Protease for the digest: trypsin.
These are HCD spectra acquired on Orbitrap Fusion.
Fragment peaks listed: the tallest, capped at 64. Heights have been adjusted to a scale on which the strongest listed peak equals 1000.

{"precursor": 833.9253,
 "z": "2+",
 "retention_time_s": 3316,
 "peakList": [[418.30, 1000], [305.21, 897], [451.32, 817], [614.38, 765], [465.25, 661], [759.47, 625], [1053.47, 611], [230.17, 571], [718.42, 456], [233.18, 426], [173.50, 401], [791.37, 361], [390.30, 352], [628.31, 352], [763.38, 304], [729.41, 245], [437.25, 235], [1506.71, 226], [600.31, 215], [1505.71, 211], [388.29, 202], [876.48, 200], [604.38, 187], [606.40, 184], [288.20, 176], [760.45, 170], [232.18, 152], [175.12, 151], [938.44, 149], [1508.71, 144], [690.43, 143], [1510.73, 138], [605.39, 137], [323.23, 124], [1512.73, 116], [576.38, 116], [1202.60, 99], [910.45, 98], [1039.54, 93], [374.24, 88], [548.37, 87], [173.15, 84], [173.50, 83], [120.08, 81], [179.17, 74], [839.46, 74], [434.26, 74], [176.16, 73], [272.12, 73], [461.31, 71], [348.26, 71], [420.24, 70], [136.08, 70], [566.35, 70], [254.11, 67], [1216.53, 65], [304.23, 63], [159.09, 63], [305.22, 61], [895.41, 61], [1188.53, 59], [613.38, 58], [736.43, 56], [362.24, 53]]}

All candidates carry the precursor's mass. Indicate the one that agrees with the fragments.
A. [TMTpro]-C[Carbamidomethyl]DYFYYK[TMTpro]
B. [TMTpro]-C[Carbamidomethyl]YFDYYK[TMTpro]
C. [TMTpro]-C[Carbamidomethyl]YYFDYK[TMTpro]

(C)
Totals of matched b and y ions: 6 for A, 8 for B and 12 for C.

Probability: 0.99
Interpreted peaks: intact tag at 305.21; y1 at 451.32; y2 at 614.38; b1 at 465.25; b5 at 1053.47; b3 at 791.37; b2 at 628.31; a3 at 763.38; y3 at 729.41; a1 at 437.25; a2 at 600.31; y4 at 876.48; b4 at 938.44; y6 at 1202.60; a4 at 910.45; y5 at 1039.54; Imm-F at 120.08; Imm-Y at 136.08; b6 at 1216.53; a6 at 1188.53